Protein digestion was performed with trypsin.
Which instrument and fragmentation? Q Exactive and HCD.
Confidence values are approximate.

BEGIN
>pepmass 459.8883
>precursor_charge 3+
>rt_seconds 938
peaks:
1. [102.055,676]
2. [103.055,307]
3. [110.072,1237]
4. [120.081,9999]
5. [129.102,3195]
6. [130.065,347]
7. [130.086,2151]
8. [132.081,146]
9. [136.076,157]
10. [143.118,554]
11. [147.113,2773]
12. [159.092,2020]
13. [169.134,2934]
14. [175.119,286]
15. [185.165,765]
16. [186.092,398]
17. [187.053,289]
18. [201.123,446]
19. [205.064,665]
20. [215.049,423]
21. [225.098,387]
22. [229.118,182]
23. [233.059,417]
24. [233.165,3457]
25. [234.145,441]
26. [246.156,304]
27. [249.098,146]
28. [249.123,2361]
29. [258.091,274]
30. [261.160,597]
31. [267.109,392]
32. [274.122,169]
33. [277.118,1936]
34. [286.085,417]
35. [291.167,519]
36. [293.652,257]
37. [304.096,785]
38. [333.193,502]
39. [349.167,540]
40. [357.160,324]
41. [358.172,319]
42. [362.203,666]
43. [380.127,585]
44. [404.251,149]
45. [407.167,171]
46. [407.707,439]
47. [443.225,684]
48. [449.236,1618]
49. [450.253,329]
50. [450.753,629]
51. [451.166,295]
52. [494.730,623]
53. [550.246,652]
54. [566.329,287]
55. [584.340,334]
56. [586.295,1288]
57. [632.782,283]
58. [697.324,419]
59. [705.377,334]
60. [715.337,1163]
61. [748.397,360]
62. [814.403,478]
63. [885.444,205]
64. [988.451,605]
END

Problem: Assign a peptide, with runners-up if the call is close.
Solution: IFECAVEHSAGSK - almost certain

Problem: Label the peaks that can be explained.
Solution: 102.055 -> imm. E | 110.072 -> imm. H | 120.081 -> imm. F | 129.102 -> y(1)-H2O | 130.086 -> y(1)-NH3 | 147.113 -> y(1) | 201.123 -> int. VE-CO | 205.064 -> int. EC-CO | 215.049 -> int. EC-H2O | 225.098 -> int. HS | 229.118 -> int. VE | 233.059 -> int. EC | 233.165 -> a(2) | 234.145 -> y(2) | 249.098 -> int. EH-H2O | 249.123 -> int. FE-CO | 261.160 -> b(2) | 267.109 -> int. EH | 274.122 -> int. CAV | 277.118 -> int. FE | 286.085 -> int. ECA-H2O | 291.167 -> y(3) | 293.652 -> y(6) 2+ | 304.096 -> int. ECA | 349.167 -> y(7)-H2O 2+ | 358.172 -> y(7) 2+ | 362.203 -> y(4) | 380.127 -> int. FEC | 407.707 -> y(8) 2+ | 443.225 -> y(9) 2+ | 449.236 -> y(5) | 451.166 -> int. FECA | 494.730 -> y(10) 2+ | 550.246 -> y(11)-H2O 2+ | 586.295 -> y(6) | 632.782 -> y(12) 2+ | 697.324 -> y(7)-H2O | 715.337 -> y(7) | 814.403 -> y(8) | 885.444 -> y(9) | 988.451 -> y(10)